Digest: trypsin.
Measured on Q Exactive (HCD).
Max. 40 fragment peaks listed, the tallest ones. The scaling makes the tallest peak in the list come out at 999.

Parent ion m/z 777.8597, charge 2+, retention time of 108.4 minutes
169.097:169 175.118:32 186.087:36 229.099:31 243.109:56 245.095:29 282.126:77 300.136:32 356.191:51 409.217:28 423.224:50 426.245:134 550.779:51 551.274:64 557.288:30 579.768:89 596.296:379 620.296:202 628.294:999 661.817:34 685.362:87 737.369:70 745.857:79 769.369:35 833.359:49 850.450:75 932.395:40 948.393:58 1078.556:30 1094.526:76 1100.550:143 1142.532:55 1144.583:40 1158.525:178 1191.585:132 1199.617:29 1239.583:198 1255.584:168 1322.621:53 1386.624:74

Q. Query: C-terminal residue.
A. Residue: arginine (R).

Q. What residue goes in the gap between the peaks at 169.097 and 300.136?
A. The two peaks differ by 131.039; this matches methionine (M), residue mass 131.040.

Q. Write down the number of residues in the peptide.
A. Length: 14 residues.

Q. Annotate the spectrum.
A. 169.097 [b2] | 175.118 [y1] | 229.099 [internal PM] | 282.126 [b3-H2O] | 300.136 [b3] | 409.217 [y4-NH3] | 423.224 [internal PPID] | 426.245 [y4] | 557.288 [y5] | 579.768 [y10 2+] | 596.296 [y11-CH4SO 2+] | 628.294 [y11 2+] | 745.857 [precursor-CH4SO 2+] | 769.369 [y7-CH4SO] | 833.359 [y7] | 948.393 [y8] | 1094.526 [y10-CH4SO] | 1158.525 [y10] | 1191.585 [y11-CH4SO] | 1255.584 [y11] | 1322.621 [y12-CH4SO] | 1386.624 [y12]

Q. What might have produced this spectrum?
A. APMPPIDM[Oxidation]EMPPGR
Est. probability: 0.95

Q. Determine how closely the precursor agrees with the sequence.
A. The m/z should be 777.8593 in theory, so the error is +0.5 ppm.

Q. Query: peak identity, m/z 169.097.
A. At m/z 169.097: b2, corresponding to the first 2 residues (AP), charge 1+.